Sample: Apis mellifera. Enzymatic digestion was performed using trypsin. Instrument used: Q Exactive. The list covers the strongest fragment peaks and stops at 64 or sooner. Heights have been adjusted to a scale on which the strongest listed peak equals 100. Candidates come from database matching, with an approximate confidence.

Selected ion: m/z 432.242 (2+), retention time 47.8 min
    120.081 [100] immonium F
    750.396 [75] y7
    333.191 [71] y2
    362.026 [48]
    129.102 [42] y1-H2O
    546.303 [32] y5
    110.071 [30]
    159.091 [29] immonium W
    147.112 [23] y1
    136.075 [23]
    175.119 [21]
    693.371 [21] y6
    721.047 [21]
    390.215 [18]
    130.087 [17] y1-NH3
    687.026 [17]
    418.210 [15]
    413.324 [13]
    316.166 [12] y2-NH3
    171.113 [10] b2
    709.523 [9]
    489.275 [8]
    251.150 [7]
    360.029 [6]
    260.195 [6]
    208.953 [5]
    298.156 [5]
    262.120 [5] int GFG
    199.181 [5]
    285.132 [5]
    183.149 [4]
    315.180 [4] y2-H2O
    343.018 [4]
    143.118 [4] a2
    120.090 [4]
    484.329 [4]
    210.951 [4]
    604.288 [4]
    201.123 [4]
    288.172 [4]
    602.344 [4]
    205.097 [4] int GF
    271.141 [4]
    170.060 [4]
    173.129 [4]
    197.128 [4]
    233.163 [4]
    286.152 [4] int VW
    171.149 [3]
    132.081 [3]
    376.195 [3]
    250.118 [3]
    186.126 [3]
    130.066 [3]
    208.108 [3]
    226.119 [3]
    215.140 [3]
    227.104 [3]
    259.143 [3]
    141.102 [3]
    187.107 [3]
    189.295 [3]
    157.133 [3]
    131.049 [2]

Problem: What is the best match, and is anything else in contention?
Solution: LGFGGVWK [very high]

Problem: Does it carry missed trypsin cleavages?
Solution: No.

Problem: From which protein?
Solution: Phosphate carrier protein, mitochondrial (PiC, A0A7M7R8K0), residues 299 to 306.

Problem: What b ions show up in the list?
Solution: b2.

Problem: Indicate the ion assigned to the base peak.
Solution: The m/z 120.081 peak is immonium F, meaning the immonium ion of phenylalanine.